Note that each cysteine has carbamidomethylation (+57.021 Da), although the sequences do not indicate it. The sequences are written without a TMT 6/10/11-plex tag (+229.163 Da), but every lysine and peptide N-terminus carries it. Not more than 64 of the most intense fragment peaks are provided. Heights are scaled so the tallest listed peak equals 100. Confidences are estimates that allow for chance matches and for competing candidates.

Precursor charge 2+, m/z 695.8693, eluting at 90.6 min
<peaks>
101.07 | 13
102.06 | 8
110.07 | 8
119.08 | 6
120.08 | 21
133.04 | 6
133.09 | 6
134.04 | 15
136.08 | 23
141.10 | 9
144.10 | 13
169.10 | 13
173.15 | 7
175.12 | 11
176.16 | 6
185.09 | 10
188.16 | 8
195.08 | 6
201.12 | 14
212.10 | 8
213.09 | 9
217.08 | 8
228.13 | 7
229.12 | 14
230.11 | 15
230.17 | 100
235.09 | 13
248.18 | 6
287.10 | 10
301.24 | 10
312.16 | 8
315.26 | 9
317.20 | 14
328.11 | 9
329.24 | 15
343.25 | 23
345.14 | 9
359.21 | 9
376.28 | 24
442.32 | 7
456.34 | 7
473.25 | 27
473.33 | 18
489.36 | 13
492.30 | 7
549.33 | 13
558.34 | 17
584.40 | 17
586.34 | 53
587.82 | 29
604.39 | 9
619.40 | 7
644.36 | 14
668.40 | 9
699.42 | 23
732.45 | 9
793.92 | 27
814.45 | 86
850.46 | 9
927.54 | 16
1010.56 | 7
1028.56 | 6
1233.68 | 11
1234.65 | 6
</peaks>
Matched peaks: tag ion 230.17 | b5 814.45 | b3 586.34 | b2 473.25 | b4 699.42 | a3 558.34 | b6 927.54 | y1 134.04 | y2 235.09 | imm(Q) 101.07 | y3-H2O 345.14 | b1 359.21 | y2-H2O 217.08 | imm(E) 102.06 | b7-H2O 1010.56
Candidates:
* ENIIDLTQTD [confident, 99%]
Chemical formula: C56[13C]4H100N13[15N]O23; Monoisotopic mass: 1389.7190 Da; Precursor mass error: +3.6 ppm; Matched intensity: 42%; Bond coverage: 8 of 9; Neutral mass: 1389.724 Da; Termini: one end was not made by the enzyme

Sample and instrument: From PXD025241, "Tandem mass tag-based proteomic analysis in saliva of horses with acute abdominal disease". Organism(s): Equus caballus. Saliva collected by Salivette; acetone precipitation, DTT reduction, iodoacetamide alkylation, trypsin digestion, TMT 6-plex labelling with pooled internal standard; nano-LC (UltiMate 3000 RSLCnano) with Q Exactive Plus MS/MS. Peptides were produced with trypsin as the protease. The instrument was Q Exactive Plus.